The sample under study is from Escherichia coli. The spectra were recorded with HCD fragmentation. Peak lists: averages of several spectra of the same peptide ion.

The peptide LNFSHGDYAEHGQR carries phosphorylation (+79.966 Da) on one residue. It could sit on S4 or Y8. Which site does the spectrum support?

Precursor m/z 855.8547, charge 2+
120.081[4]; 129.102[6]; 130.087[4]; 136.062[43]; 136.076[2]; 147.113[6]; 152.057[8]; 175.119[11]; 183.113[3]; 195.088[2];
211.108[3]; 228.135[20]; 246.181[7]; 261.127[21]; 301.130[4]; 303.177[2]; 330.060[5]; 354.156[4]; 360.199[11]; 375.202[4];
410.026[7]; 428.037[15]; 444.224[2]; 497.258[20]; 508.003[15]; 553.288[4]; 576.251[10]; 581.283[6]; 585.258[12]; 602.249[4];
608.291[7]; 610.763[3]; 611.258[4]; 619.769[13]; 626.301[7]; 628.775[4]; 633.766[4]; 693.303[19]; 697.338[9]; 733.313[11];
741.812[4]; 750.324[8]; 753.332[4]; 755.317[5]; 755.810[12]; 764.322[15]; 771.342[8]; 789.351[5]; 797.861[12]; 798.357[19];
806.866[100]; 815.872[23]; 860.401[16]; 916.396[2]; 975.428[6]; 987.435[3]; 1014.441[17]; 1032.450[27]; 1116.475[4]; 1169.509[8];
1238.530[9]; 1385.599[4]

Fits S4, not Y8: y10²⁺ at 585.258, y7 at 860.401 and y9 at 1032.450. The residue carrying it is S4: LNFS(+79.97)HGDYAEHGQR.

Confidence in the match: almost certain, 99%
Fragment ions: Imm-F 120.081; Imm-Y 136.076; y1 175.119; internal-HG 195.088; b2-NH3 211.108; b2 228.135; y2 303.177; y3 360.199; b3 375.202; b4-H3PO4 444.224; y4 497.258; y10-H2O²⁺ 576.251; b5-H3PO4 581.283; y10²⁺ 585.258; y5-H2O 608.291; y11-H3PO4²⁺ 619.769; y5 626.301; y12-H3PO4²⁺ 693.303; y6 697.338; y13-H3PO4²⁺ 750.324; b7-H3PO4 753.332; prec-H3PO4²⁺ 806.866; y7 860.401; b8-H3PO4 916.396; y8 975.428; b9-H3PO4 987.435; y9-H2O 1014.441; y9 1032.450; b10-H3PO4 1116.475; y10 1169.509; y11-H3PO4 1238.530; y12-H3PO4 1385.599